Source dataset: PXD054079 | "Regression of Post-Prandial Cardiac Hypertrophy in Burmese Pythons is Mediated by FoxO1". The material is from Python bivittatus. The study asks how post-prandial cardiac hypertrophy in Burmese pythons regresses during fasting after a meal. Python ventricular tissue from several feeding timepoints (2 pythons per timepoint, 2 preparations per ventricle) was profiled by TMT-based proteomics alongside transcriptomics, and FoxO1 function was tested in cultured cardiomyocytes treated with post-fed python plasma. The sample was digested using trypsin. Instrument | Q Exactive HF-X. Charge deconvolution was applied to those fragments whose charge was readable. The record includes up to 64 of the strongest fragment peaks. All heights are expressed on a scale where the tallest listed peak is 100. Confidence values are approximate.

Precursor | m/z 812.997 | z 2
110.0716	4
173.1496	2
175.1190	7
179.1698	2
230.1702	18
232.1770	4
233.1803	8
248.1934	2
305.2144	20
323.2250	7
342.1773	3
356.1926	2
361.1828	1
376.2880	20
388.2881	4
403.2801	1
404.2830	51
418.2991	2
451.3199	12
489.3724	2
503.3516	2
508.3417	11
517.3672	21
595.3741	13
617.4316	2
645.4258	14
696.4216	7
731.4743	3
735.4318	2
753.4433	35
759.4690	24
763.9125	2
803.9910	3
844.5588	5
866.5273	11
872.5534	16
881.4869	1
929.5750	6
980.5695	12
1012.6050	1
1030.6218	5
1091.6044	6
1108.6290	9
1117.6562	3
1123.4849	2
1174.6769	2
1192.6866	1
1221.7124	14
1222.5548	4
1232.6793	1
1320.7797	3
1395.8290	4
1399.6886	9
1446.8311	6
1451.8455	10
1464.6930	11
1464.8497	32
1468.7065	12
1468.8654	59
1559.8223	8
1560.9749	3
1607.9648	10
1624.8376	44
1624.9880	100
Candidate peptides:
1) (+304.21)-VIQNIGTSGK(+304.21)	99%
Modified residues: a TMTpro tag on the N-terminus and a TMTpro tag on K10
Molecular formula: C59[13C]14H127N15[15N]4O21
Backbone bonds with an ion: 9 of 9
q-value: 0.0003
Protein match: Alpha-1,4 glucan phosphorylase (PYGM, A0A9F5J0H7)
Position in protein: 727-736
Species: Python bivittatus
Precursor neutral mass: 1623.979 Da
Order not shown by the fragments: none
Fragment assignments:
* 305.2144 = cleaved tag
* 356.1926 = int. IQN
* 376.2880 = a_1
* 404.2830 = b_1
* 451.3199 = y_1
* 489.3724 = a_2
* 508.3417 = y_2
* 517.3672 = b_2
* 595.3741 = y_3
* 617.4316 = a_3
* 645.4258 = b_3
* 696.4216 = y_4
* 731.4743 = a_4
* 735.4318 = y_5-H2O
* 753.4433 = y_5
* 759.4690 = b_4
* 803.9910 = prec-H2O(2+)
* 844.5588 = a_5
* 866.5273 = y_6
* 872.5534 = b_5
* 929.5750 = b_6
* 980.5695 = y_7
* 1012.6050 = b_7-H2O
* 1030.6218 = b_7
* 1091.6044 = y_8-NH3
* 1108.6290 = y_8
* 1117.6562 = b_8
* 1174.6769 = b_9
* 1221.7124 = y_9
* 1624.9880 = prec